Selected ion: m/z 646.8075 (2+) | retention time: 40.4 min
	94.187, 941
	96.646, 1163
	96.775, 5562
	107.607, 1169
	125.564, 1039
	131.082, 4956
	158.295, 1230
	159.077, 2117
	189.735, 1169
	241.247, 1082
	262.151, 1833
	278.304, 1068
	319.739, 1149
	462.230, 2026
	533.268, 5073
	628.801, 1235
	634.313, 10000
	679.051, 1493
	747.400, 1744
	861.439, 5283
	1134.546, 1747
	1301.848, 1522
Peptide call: SASGENLTAAESR, confident, 99%
PTMs: none
Molecular formula: C50H85N17O23
Bond coverage: 7 of 12
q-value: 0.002
From protein: Flagellin (hag, P02968)
Residues: 250-262
Species: Bacillus subtilis
Neutral mass: 1291.600 Da
Peptide ends: one end was not made by the enzyme
Order taken from the database: S1-A2, S3-E5, A10-E11, S12-R13
Peaks accounted for: 262.151 = y2, 462.230 = y4, 533.268 = y5, 634.313 = y6, 747.400 = y7, 861.439 = y8, 1134.546 = y11, 159.077 = b2, 131.082 = a2

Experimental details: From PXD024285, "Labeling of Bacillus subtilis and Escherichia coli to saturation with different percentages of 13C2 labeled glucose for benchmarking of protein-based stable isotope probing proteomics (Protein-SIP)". The study covers Escherichia coli and Bacillus subtilis subsp. subtilis 6051-HGW. Experimental condition: strain: ATCC 6051; material: cells; medium: Bacillus minimal medium with glucose; treatment: glucose-2-13C labeling; dose: 0% 13C2 glucose (natural abundance). Enzymatic digestion was performed using trypsin. MS instrument: Q Exactive Plus | fragmentation: HCD.